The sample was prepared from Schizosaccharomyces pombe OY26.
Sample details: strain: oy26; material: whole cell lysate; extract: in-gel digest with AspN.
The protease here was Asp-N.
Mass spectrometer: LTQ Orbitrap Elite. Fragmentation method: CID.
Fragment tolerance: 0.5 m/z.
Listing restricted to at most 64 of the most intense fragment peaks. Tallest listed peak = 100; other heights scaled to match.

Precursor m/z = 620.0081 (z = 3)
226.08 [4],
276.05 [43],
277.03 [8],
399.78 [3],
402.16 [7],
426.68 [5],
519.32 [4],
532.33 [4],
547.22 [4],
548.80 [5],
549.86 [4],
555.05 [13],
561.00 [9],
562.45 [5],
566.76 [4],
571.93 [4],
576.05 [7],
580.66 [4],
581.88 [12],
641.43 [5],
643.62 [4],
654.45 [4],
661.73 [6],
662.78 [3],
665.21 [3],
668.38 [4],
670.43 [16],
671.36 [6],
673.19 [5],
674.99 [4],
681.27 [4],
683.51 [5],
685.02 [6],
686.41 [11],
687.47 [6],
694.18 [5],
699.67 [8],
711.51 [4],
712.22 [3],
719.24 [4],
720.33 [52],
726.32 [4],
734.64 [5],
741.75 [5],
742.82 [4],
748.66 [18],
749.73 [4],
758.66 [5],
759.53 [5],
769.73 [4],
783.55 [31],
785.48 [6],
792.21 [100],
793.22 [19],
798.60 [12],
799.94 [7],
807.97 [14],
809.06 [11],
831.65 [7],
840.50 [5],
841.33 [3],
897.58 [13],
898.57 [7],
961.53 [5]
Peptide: DKVEKVVVSNKIVGSPC[Carbamidomethyl]
Posterior probability: 0.99
Mods: carbamidomethylation on C17 | Chemical formula: C80H140N22O26S | Error: -0.3 ppm | Share of listed intensity explained: 52% | Backbone bonds with an ion: 10 of 16 | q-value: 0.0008 | Protein match: Heat shock protein 90 homolog (swo1, P41887) | Neutral mass: 1857.002 Da | Order not shown by the fragments: E4-V7, S9-I12
Peak assignments:
276.05,y2
402.16,y4-H2O
519.32,y5
561.00,b16+++
581.88,y16+++
670.43,b12++
720.33,b13++
748.66,b14++
758.66,y14++
792.21,b15++
798.60,b7
807.97,y15++
897.58,b8
898.57,b8 isotope
961.53,y9